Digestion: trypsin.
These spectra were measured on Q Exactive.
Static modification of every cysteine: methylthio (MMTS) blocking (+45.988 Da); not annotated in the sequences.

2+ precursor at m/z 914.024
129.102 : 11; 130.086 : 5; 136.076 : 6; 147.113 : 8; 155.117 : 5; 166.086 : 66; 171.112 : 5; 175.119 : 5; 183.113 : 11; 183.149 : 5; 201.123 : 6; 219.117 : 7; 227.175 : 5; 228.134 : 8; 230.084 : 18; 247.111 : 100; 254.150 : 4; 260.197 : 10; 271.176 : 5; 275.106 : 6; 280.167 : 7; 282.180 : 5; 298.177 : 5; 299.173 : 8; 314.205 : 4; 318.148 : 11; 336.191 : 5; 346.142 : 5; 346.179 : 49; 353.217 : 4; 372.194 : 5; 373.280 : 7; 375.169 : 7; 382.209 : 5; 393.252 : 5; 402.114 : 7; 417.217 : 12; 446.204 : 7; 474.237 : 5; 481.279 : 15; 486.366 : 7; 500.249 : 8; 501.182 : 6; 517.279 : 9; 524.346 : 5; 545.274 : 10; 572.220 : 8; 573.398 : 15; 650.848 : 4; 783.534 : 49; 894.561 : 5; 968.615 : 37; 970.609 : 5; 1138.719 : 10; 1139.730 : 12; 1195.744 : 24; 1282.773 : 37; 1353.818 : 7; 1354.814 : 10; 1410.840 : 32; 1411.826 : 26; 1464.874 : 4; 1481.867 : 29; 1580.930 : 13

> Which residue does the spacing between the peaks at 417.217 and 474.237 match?
The residue matching the gap of 57.020 is glycine (G), residue mass 57.021.

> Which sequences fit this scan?
VM[+15.9949]VAGASGGIGQPLSLLLK
Estimated confidence: 99%

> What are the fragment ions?
247.11 b2
783.53 y7
346.18 b3
968.62 y9
1282.77 y13
1410.84 y15
1481.87 y16
1195.74 y12
573.40 y5
481.28 b6-CH4SO
1580.93 y17
1139.73 y11 13C
417.22 b4
183.11 b2-CH4SO
129.10 y1-H2O
318.15 M[+15.9949]VA internal
1138.72 y11
1354.81 y14 13C
545.27 b6
260.20 y2
517.28 a6
228.13 VAG internal
299.17 IGQ internal
147.11 y1
280.17 PLS-H2O internal
375.17 M[+15.9949]VAG internal
1353.82 y14
219.12 a2
373.28 y3
486.37 y4
201.12 LS internal
282.18 b3-CH4SO
894.56 y8-NH3
474.24 b5
524.35 PLSLL internal
298.18 PLS internal
171.11 VA internal
130.09 y1-NH3
227.18 LL internal
314.21 LSL internal
353.22 b4-CH4SO

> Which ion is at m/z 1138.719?
The ion at m/z 1138.719 is y11, corresponding to the last 11 residues (GIGQPLSLLLK), charge 1+.

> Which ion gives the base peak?
m/z 247.111 = b2; the first 2 residues (VM), charge 1+.

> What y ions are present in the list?
y1, y2, y3, y4, y5, y7, y9, y11, y12, y13, y14, y15, y16 and y17.

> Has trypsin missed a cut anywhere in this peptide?
It has none.